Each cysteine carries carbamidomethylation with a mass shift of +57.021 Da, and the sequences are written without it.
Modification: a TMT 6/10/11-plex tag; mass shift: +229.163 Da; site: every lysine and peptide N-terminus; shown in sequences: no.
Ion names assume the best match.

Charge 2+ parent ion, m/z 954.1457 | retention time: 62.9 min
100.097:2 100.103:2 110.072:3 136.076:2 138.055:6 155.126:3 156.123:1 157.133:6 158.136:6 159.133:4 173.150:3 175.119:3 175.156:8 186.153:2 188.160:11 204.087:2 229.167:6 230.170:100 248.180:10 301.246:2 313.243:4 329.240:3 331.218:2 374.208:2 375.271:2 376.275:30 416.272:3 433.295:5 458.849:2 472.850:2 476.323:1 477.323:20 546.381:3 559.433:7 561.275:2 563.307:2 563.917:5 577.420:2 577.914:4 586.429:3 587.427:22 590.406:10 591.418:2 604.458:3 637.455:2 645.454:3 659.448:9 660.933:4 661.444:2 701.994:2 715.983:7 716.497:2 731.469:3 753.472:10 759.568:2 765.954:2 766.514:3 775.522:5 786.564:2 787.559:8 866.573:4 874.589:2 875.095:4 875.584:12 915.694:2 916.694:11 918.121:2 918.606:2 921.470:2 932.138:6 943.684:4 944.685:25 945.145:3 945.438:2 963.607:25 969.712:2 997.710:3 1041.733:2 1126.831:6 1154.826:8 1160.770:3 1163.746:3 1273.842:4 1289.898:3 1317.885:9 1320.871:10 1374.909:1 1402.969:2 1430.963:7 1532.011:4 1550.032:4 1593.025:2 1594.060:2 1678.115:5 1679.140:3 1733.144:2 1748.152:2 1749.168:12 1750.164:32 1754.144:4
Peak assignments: 376.275 y1 +K, 477.323 y2 +T, 590.406 y3 +I, 753.472 y4 +Y, 963.607 y6 +PI, 1320.871 y7 +K, 660.933 y7^2, 587.427 b1 +K, 944.685 b2 +K, 1041.733 b3 +P, 1154.826 b4 +I, 577.914 b4^2, 1317.885 b5 +Y, 659.448 b5^2, 1430.963 b6 +I, 715.983 b6^2, 1532.011 b7 +T, 766.514 b7^2, 559.433 a1, 916.694 a2, 1126.831 a4, 1289.898 a5, 1402.969 a6, 945.145 precursor-18^2, 374.208 int PIY, 731.469 int KPIY, 136.076 Y immonium, 230.170 cleaved tag
Match: KKPIYITK, 99%
PTMs: only the fixed ones; Theoretical neutral mass: 1906.2791 Da; Mass error: -1.2 ppm; Bonds covered: 7 of 7; Protein match: Pregnancy zone protein (LOC506828, F1MJK3); Position in protein: 112-119; Taxon: Bos taurus; Order taken from the database: none

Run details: Species of origin: Bos taurus. Recorded for this sample: material: serum. Cleaved with trypsin. Instrument used: Q Exactive.